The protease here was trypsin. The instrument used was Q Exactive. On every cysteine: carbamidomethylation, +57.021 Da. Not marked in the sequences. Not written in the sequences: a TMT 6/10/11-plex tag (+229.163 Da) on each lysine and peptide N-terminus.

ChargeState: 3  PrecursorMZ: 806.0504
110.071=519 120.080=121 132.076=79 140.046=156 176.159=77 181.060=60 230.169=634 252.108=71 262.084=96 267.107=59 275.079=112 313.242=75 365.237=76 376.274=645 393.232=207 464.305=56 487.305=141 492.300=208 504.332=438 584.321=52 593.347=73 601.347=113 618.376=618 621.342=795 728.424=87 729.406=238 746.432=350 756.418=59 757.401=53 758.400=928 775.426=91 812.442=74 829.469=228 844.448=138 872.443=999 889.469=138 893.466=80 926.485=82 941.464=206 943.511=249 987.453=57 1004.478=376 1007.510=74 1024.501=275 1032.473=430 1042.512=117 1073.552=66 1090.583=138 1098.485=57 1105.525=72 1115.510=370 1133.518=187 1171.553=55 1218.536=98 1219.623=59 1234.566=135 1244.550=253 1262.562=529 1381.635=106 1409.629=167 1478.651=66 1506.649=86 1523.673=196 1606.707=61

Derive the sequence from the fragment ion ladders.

Converting the precursor at m/z 806.0504 (3+) to neutral mass gives 2415.129 Da.

The y ladder begins at 19.018 (water plus a proton) and is read from the C-terminus:
y1 376.274: +357.256 = K(+229.16)
y2 504.332: +128.058 = Q
y3 618.376: +114.044 = N
y4 746.432: +128.056 = Q
y5 893.466: +147.034 = M(+15.99)
y6 1007.510: +114.044 = N
Gap from the last y ion to MH+: 1408.63 = unidentified residues

Series: b; read from: N-terminus; start: a proton (1.007):
b1 393.232: +392.225 = Y with the terminal +229.16
b2 492.300: +99.068 = V
b3 621.342: +129.042 = E
b4 758.400: +137.058 = H
b5 872.443: +114.043 = N
b6 1032.473: +160.030 = C(+57.02)
b7 1133.518: +101.045 = T
b8 1262.562: +129.044 = E
b9 1409.629: +147.067 = F
b10 1523.673: +114.044 = N

The matching sequence is YVEHNCTEFNM[Oxidation]QNQK, which has a calculated mass of 2415.135 Da.

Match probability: 99%
Peak identities: 110.071 = imm. H, 120.080 = imm. F, 230.169 = cleaved tag, 252.108 = int. HN, 262.084 = int. CT, 267.107 = int. EH, 275.079 = int. NC, 365.237 = a1, 376.274 = y1, 393.232 = b1, 464.305 = a2, 487.305 = y2-NH3, 492.300 = b2, 504.332 = y2, 593.347 = a3, 601.347 = y3-NH3, 618.376 = y3, 621.342 = b3, 728.424 = y4-H2O, 729.406 = y4-NH3, 746.432 = y4, 758.400 = b4, 829.469 = y5-CH4SO, 844.448 = a5, 872.443 = b5, 893.466 = y5, 943.511 = y6-CH4SO, 1004.478 = a6, 1007.510 = y6, 1032.473 = b6, 1090.583 = y7-CH4SO, 1105.525 = a7, 1115.510 = b7-H2O, 1133.518 = b7, 1219.623 = y8-CH4SO, 1234.566 = a8, 1244.550 = b8-H2O, 1262.562 = b8, 1381.635 = a9, 1409.629 = b9, 1506.649 = b10-NH3, 1523.673 = b10, 1606.707 = b11-CH4SO